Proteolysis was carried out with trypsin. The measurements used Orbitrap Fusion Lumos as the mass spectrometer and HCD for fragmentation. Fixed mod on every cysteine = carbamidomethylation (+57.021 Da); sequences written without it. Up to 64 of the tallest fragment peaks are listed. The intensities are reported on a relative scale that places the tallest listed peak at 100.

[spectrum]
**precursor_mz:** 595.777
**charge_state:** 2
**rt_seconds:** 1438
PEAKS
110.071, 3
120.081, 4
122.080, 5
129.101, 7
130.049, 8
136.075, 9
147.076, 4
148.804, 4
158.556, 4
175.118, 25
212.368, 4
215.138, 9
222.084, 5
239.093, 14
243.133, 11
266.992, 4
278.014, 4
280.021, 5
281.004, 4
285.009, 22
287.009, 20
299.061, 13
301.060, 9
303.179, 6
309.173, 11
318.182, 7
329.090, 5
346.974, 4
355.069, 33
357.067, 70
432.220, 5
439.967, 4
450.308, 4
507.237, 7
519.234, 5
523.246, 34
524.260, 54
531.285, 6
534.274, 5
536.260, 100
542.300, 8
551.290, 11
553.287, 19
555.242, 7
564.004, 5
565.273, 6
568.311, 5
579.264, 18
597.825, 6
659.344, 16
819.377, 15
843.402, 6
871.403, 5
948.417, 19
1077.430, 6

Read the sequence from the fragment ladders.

Precursor m/z 595.777 at 2+ works out to 1189.539 Da neutral mass.

Here is the y series, read from the C-terminus and starting from water plus a proton (19.018):
y1 175.118: +156.100 = R
y2 303.179: +128.061 = Q
y3 432.220: +129.041 = E
y4 531.285: +99.065 = V
y 659.344: +128.059 = maybe Q, or A + G; order not shown
y 819.377: +160.033 = C(+57.02)
y 948.417: +129.040 = E
The whole peptide (MH+) lies 242.13 above the last y ion, matching maybe E + L/I, or K + N; order not shown

So far the sequence reads [gap 242.13]EC[gap 128.059]VEQR, with masses in place of the unread parts.

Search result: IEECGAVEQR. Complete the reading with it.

IE accounts for the 242.13 gap (calc. 242.127).
GA accounts for the 128.059 gap (calc. 128.059).
Calculated mass 1189.540 Da; observed 1189.539 Da.

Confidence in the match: confident
Peak identities: y1 (175.118), a2 (215.138), b2 (243.133), y2 (303.179), y3 (432.220), y4 (531.285), y6 (659.344), y7 (819.377), y8 (948.417)